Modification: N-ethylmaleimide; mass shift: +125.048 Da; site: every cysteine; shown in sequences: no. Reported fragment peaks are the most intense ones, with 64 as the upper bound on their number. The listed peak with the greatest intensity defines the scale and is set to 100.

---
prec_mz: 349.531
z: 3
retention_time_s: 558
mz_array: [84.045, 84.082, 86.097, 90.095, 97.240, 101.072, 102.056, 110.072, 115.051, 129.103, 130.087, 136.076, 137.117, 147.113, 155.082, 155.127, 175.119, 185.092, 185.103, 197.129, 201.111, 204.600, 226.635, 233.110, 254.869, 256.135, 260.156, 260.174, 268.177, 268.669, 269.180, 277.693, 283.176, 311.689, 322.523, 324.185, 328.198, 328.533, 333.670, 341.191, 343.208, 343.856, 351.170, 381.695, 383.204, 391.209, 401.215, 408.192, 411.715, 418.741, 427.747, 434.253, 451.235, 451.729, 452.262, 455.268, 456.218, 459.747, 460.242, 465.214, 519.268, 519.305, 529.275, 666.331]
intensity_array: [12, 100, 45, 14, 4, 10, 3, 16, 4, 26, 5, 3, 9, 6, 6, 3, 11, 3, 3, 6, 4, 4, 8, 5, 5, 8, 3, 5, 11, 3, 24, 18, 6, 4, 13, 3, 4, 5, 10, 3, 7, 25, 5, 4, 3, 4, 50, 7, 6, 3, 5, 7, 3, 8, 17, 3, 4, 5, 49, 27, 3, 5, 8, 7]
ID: KRPSLGGGM(ox)K (99%)
Modified residues: oxidation on M9
Matched intensity: 55%
Cleavages seen: 6 of 9
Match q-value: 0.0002
From protein: Protein Peter pan (ppan, Q9VDE5)
Residues: 386-395
Species: Drosophila melanogaster
Neutral mass: 1045.571 Da
Order not shown by the fragments: P3-L5, G8-M9
Annotation: y1 147.113; y3 351.170; y4 408.192; y4(2+) 204.600; y5 465.214; y5(2+) 233.110; y8(2+) 381.695; y9(2+) 459.747; y1-18 129.103; y1-17 130.087; y5-64 401.215; y5-64(2+) 201.111; y9-64(2+) 427.747; y9-17(2+) 451.235; b2-17 268.177; b4-17 452.262; b4-17(2+) 226.635; b5-17(2+) 283.176; b6-17(2+) 311.689; p-64(3+) 328.198; p-17(3+) 343.856; RPS internal 341.191; imm K-17 84.082; imm L/I 86.097; p-64(3+)+i 328.533

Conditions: Source species: Drosophila melanogaster. Proteins were subjected to digestion with trypsin. Measured on Q Exactive Plus (HCD).